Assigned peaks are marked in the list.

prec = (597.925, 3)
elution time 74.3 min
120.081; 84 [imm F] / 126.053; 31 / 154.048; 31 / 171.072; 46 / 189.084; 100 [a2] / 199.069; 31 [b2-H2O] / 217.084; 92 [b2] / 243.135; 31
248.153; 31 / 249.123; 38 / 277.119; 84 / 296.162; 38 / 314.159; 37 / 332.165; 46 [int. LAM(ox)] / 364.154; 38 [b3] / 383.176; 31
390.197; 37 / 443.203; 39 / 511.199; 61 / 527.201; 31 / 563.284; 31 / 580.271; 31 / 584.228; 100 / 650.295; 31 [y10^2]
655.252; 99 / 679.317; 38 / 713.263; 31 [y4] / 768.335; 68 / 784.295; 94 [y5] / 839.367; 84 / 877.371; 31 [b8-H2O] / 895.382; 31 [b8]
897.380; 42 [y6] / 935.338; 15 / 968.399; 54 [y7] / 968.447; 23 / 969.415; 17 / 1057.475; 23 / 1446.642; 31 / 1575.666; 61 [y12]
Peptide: SEFELAM(ox)ALAGC(gsh)TK (80%); else anything else (20%)

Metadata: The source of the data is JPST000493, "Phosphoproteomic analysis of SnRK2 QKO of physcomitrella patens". Cleavage enzyme: trypsin. The peptides were measured on TripleTOF 5600.